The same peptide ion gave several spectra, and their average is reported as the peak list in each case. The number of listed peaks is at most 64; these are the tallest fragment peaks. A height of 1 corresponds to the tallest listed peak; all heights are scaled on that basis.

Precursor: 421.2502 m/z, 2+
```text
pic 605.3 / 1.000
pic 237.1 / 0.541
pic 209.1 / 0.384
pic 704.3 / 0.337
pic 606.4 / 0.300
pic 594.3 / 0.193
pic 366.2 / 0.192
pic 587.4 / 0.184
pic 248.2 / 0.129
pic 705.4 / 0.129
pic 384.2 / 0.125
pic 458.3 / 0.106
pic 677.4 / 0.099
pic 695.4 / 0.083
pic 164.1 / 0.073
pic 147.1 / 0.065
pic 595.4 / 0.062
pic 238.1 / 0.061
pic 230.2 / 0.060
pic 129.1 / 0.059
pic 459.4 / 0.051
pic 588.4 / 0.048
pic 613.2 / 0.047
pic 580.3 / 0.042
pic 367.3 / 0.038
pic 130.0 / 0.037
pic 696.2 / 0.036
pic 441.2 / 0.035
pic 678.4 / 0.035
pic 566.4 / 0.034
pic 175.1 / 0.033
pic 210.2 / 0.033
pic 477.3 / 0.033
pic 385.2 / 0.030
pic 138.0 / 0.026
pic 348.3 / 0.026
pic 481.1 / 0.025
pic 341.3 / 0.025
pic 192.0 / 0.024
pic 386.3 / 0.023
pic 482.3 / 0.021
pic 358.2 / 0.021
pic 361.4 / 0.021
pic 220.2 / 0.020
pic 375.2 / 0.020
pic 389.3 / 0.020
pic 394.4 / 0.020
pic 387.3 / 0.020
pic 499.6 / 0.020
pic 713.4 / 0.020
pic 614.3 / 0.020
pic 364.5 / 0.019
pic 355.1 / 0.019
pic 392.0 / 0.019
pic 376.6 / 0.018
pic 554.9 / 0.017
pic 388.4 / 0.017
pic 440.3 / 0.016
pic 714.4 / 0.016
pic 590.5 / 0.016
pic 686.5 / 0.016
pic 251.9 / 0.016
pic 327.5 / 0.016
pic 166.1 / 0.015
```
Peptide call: HVFPITK
P(correct): 99%
Modified residues: none; Calculated monoisotopic mass: 840.4858 Da; Bonds covered: 5 of 6; Protein: Probable proteasome subunit alpha type-1 (SPBC646.16, O94517); Stretches of unproven order: P4-I5
Peak identities:
```text
pic 605.3 / 1.000 y5
pic 237.1 / 0.541 b2
pic 209.1 / 0.384 a2
pic 704.3 / 0.337 y6
pic 606.4 / 0.300 y5+i
pic 594.3 / 0.193 b5
pic 366.2 / 0.192 b3-H2O
pic 587.4 / 0.184 y5-H2O
pic 248.2 / 0.129 y2
pic 705.4 / 0.129 y6+i
pic 384.2 / 0.125 b3
pic 458.3 / 0.106 y4
pic 677.4 / 0.099 b6-H2O
pic 695.4 / 0.083 b6
pic 164.1 / 0.073 ?
pic 147.1 / 0.065 y1
pic 595.4 / 0.062 b5+i
pic 238.1 / 0.061 ?
pic 230.2 / 0.060 ?
pic 129.1 / 0.059 y1-H2O
pic 459.4 / 0.051 ?
pic 588.4 / 0.048 ?
pic 613.2 / 0.047 ?
pic 580.3 / 0.042 ?
pic 367.3 / 0.038 b3-H2O+i
pic 130.0 / 0.037 ?
pic 696.2 / 0.036 ?
pic 441.2 / 0.035 ?
pic 678.4 / 0.035 b6-H2O+i
pic 566.4 / 0.034 ?
pic 175.1 / 0.033 ?
pic 210.2 / 0.033 ?
pic 477.3 / 0.033 ?
pic 385.2 / 0.030 b3+i
pic 138.0 / 0.026 ?
pic 348.3 / 0.026 ?
pic 481.1 / 0.025 ?
pic 341.3 / 0.025 ?
pic 192.0 / 0.024 ?
pic 386.3 / 0.023 ?
pic 482.3 / 0.021 ?
pic 358.2 / 0.021 ?
pic 361.4 / 0.021 ?
pic 220.2 / 0.020 ?
pic 375.2 / 0.020 ?
pic 389.3 / 0.020 ?
pic 394.4 / 0.020 ?
pic 387.3 / 0.020 ?
pic 499.6 / 0.020 ?
pic 713.4 / 0.020 ?
pic 614.3 / 0.020 ?
pic 364.5 / 0.019 ?
pic 355.1 / 0.019 ?
pic 392.0 / 0.019 ?
pic 376.6 / 0.018 ?
pic 554.9 / 0.017 ?
pic 388.4 / 0.017 ?
pic 440.3 / 0.016 ?
pic 714.4 / 0.016 ?
pic 590.5 / 0.016 ?
pic 686.5 / 0.016 ?
pic 251.9 / 0.016 ?
pic 327.5 / 0.016 ?
pic 166.1 / 0.015 ?
```

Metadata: The sample under study is from Schizosaccharomyces pombe. Fragmentation technique: CID. Fragment m/z values are accurate only to about 0.5.